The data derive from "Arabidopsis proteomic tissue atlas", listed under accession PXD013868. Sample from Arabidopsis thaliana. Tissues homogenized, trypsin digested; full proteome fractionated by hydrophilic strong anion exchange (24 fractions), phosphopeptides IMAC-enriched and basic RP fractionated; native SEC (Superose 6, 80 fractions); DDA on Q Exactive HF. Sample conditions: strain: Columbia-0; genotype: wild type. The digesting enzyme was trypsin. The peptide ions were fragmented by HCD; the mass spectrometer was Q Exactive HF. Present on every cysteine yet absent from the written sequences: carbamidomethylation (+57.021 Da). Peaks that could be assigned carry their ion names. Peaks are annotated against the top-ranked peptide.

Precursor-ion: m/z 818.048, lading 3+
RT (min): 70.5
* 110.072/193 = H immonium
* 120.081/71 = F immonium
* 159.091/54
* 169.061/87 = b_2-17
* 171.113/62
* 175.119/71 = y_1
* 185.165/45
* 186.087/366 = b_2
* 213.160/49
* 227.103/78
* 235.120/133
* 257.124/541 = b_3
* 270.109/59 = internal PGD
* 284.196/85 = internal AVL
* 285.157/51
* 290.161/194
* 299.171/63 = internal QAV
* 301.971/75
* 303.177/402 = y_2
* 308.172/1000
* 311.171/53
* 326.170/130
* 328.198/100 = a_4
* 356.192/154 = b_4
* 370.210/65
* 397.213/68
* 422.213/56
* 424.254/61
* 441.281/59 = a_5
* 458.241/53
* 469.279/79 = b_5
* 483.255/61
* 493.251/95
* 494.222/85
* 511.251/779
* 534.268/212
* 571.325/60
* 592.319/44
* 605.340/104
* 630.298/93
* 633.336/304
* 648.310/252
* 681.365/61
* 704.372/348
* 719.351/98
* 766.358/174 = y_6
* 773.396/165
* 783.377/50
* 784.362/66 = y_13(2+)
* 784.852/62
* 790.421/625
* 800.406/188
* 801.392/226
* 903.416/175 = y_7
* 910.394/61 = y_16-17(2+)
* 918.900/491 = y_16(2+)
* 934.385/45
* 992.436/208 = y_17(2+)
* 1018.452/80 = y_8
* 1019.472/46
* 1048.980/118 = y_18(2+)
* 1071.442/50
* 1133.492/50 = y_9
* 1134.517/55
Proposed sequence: GQAVLFPGDLSYADDHPNHDQR (0.99)
Mods: none
Formula: C106H154N32O36
Calculated mass: 2451.1203 Da
Intensity explained: 37%
Backbone bonds with an ion: 12 of 21
Neutral mass: 2451.122 Da
Order taken from the database: G1-Q2, P7-D9, L10-A13, P17-D20